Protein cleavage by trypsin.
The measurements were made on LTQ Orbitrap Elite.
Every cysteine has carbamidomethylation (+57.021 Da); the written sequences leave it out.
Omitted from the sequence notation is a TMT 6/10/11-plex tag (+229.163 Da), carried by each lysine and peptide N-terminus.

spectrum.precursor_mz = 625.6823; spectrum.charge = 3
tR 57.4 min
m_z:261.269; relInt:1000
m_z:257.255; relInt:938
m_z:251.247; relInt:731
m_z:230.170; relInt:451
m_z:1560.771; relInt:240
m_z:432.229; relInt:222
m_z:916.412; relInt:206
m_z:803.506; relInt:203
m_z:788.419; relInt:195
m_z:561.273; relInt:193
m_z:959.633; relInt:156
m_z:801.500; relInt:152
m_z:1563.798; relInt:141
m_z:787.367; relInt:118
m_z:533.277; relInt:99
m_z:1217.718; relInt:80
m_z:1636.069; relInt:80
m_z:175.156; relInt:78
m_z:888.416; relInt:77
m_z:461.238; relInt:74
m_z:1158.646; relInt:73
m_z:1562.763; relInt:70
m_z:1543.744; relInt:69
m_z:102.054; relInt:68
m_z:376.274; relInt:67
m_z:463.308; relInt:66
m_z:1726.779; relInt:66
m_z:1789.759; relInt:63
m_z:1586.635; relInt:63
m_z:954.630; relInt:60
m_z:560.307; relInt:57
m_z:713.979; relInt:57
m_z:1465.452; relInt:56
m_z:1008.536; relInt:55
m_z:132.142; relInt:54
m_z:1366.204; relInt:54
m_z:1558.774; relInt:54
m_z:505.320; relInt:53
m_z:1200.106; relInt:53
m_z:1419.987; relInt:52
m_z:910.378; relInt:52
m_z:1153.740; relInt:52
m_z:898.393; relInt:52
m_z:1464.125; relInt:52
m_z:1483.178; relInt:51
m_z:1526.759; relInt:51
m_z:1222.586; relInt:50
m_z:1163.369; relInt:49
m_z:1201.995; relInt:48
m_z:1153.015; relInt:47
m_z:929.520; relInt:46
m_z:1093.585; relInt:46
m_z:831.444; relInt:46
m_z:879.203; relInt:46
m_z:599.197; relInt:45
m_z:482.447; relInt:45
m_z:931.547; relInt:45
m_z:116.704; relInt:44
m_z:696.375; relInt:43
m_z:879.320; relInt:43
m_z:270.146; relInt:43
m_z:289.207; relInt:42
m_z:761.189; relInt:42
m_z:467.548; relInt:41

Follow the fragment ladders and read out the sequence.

The neutral mass is 1874.025 Da for the 3+ precursor at m/z 625.6823.

Beginning at water plus a proton (19.018), read the y ions from the C-terminus:
y1 376.274: +357.256 = K(+229.16)
y2 505.320: +129.046 = E
y4 959.633: +454.313 = a mass that would fit K(+229.16) + P
y6 1217.718: +258.085 = a mass that would fit E + E
Last y ion to MH+: 657.31 = a stretch that the mass alone does not identify

b ladder as read from the N-terminus, with a proton (1.007) as the base:
b2 432.229: +431.222 = a mass that would fit A + M, or D + S, after taking off the terminal +229.16
b3 561.273: +129.044 = E
b5 787.367: +226.094 = a mass that would fit E + P
b6 916.412: +129.045 = E

Joining the ladders at b 561.273 and y 1217.718: 97.05 = P
Joining the ladders at b 787.367 and y 1217.718: 129.05 = E

Reading, N- to C-terminus: <gap 431.222>EPEE<gap 454.313>EK (unresolved stretches are given as masses).

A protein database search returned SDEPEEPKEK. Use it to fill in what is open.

(tmt)-SD weighs 431.222, for the gap of 431.222.
PK(tmt) weighs 454.311, for the gap of 454.313.
Whole peptide: calculated 1874.024 Da, measured 1874.025.

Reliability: very high, 99%
Labelled peaks: 102.054 is immonium E, 230.170 is tag ion, 289.207 is a1, 376.274 is y1, 432.229 is b2, 505.320 is y2, 533.277 is a3, 561.273 is b3, 787.367 is b5, 888.416 is a6, 898.393 is b6-H2O, 916.412 is b6, 959.633 is y4, 1217.718 is y6